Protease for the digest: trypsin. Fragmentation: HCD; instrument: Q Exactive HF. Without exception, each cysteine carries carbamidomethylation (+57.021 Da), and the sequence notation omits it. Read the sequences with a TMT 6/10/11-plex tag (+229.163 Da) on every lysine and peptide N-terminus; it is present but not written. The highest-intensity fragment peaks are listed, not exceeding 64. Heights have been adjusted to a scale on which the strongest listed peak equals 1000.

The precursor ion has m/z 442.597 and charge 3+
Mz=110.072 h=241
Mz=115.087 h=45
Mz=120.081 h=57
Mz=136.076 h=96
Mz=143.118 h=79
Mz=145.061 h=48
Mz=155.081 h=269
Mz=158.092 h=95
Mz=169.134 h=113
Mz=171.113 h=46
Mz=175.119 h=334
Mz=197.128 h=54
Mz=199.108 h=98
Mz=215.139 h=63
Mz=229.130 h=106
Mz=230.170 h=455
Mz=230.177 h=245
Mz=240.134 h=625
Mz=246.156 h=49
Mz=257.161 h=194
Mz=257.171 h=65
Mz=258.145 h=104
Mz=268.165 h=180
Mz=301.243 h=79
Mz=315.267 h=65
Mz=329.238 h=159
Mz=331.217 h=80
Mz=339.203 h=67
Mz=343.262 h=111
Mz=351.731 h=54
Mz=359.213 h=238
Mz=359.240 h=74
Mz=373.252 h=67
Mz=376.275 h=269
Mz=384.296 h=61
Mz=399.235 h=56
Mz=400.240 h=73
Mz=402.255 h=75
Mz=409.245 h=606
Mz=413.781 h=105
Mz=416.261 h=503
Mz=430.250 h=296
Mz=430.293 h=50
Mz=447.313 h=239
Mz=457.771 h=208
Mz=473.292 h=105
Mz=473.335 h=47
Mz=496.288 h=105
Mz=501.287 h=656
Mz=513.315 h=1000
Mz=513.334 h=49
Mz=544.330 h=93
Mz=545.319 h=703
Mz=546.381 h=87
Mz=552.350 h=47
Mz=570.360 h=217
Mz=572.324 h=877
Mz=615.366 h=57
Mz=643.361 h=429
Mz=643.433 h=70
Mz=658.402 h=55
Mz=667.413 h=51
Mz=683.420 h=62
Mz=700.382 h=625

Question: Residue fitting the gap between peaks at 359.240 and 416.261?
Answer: The gap comes to 57.021. The residue that fits is glycine (G), residue mass 57.021.

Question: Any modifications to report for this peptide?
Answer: Nope.

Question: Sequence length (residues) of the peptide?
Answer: A total of 12 residues.

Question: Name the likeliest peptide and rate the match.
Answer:
- EAAAAGLPGLAR (confident)

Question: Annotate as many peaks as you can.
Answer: 143.118 internal GL-CO | 155.081 internal PG | 158.092 y1-NH3 | 171.113 internal GL | 175.119 y1 | 229.130 y2-NH3 | 230.170 whole tag | 246.156 y2 | 257.161 y5²⁺ | 268.165 internal GLP | 331.217 a1 | 339.203 internal AGLP | 359.213 b1 | 359.240 y3 | 399.235 y4-NH3 | 402.255 a2 | 416.261 y4 | 430.250 b2 | 473.292 a3 | 496.288 y5-NH3 | 501.287 b3 | 513.315 y5 | 544.330 a4 | 572.324 b4 | 615.366 a5 | 643.361 b5 | 683.420 y7 | 700.382 b6

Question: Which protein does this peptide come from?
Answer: Carboxypeptidase D (CPD, O75976), residues 70 to 81.

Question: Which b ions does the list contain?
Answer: b1, b2, b3, b4, b5 and b6.

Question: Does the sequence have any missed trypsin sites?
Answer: The peptide contains none.